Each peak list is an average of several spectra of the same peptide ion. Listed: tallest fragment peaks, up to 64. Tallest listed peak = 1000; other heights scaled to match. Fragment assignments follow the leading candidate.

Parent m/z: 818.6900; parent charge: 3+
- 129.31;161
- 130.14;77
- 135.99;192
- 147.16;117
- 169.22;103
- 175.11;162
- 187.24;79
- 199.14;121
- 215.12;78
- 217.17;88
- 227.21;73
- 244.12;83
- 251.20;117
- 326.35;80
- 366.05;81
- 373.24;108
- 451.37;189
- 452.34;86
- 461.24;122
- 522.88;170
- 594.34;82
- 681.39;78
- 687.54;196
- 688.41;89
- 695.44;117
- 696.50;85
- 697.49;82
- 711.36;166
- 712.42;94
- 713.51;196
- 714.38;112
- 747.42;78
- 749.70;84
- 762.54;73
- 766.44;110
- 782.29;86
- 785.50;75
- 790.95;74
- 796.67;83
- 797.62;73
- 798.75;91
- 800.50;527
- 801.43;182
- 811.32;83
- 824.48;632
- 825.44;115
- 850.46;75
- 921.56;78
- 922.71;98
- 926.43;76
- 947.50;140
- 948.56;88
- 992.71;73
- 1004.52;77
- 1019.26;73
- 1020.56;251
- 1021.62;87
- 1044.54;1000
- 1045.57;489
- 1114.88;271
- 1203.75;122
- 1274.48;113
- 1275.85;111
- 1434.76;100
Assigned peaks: 175.11 y1; 451.37 y3; 713.51 y5; 800.50 y6; 947.50 y7; 1044.54 y8; 522.88 y8^2; 1434.76 y11; 251.20 b2; 695.44 b6; 824.48 b7; 921.56 b8; 461.24 b8^2; 1020.56 b9; 714.38 y5 isotope; 801.43 y6 isotope; 825.44 b7 isotope; 948.56 y7 isotope; 1021.62 b9 isotope; 1045.57 y8 isotope
Plausible peptides:
1. LHDVDDEPVC[Carbamidomethyl]TEPFSFDFER - 99%
Mods: carbamidomethylation on C10
Formula: C108H152N26O38S
Theoretical neutral mass: 2453.0482 Da
Intensity explained: 53%
Bonds covered: 11 of 19
Order not fixed by the main ion series: L1-H2, D3-D6, C10-E12, F16-D17, F18-E19

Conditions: The sample was prepared from Zea mays. The data were collected using HCD fragmentation. Fragments were measured at unit resolution, so match them within 0.5 m/z.